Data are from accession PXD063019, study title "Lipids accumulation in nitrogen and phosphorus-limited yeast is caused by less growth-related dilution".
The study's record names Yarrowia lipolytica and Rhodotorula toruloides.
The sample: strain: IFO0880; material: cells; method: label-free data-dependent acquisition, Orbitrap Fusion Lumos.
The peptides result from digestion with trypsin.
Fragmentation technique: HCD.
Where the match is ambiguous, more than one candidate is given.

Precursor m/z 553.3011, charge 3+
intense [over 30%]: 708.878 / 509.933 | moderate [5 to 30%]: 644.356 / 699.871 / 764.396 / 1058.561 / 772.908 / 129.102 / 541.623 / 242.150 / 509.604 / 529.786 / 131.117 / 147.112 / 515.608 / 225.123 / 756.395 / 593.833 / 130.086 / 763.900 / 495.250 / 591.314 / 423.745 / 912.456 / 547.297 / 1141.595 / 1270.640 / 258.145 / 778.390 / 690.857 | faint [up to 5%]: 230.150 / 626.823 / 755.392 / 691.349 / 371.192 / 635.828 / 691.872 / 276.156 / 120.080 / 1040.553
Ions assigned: {"120.080": "imm. F", "129.102": "y(1)-18", "130.086": "y(1)-17", "147.112": "y(1)", "225.123": "b(2)-17", "230.150": "internal TK", "242.150": "b(2)", "258.145": "y(2)-18", "276.156": "y(2)", "371.192": "b(3)", "423.745": "y(7)^2", "515.608": "y(13)^3", "529.786": "y(9)^2", "547.297": "parent-18^3", "591.314": "y(5)", "593.833": "y(10)^2", "644.356": "y(11)^2", "691.872": "b(12)^2", "699.871": "y(12)-18^2", "708.878": "y(12)^2", "756.395": "b(13)^2", "763.900": "y(13)-18^2", "764.396": "y(13)-17^2", "772.908": "y(13)^2", "1040.553": "y(9)-18", "1058.561": "y(9)"}
Candidates:
#1 LQETKPDRVPAFEK, probability 0.99
PTMs: none; Chemical formula: C74H120N20O23; Calculated mass: 1656.8835 Da; Precursor error: -1.2 ppm; Bonds covered: 9 of 13; Measured neutral mass: 1656.881 Da; Termini: one end was not made by the enzyme; Stretches of unproven order: P6-D7, R8-V9, P10-F12